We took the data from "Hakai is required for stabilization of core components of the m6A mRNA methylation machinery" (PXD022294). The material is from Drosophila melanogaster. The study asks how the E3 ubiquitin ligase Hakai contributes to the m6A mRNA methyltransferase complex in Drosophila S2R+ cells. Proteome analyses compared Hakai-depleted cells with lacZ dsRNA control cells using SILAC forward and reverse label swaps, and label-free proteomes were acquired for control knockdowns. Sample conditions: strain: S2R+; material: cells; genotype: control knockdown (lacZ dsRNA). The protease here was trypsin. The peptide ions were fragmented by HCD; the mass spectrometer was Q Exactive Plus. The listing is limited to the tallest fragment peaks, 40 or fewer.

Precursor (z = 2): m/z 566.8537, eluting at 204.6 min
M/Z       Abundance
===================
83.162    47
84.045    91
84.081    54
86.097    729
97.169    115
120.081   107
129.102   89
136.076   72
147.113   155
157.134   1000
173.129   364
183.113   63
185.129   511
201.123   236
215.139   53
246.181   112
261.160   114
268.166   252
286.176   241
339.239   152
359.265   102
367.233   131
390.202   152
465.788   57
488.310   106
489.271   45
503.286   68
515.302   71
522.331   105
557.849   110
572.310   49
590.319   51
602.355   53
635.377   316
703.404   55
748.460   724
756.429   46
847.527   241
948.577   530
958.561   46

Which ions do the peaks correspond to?
84.045 is imm(E-H2O); 84.081 is imm(K-NH3); 86.097 is imm(L/I); 120.081 is imm(F); 129.102 is y1-H2O; 147.113 is y1; 157.134 is a2; 173.129 is internal TV-CO; 183.113 is internal TV-H2O; 185.129 is b2; 201.123 is internal TV; 215.139 is internal LT; 246.181 is y2; 261.160 is internal LF; 268.166 is b3-H2O; 286.176 is b3; 359.265 is y3; 367.233 is b4-H2O; 390.202 is internal LFE; 465.788 is y8-H2O++; 488.310 is y4; 489.271 is internal VLFE; 503.286 is internal LFEI; 522.331 is y9-H2O++; 557.849 is parent-H2O++; 635.377 is y5; 748.460 is y6; 756.429 is b7-H2O; 847.527 is y7; 948.577 is y8

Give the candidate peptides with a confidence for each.
ALTVLFEIVK - 0.99

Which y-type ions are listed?
y1, y2, y3, y4, y5, y6, y7 and y8.

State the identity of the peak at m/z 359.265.
The ion at m/z 359.265 is y3, corresponding to the last 3 residues (IVK), charge 1+.

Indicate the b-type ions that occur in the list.
b2 and b3.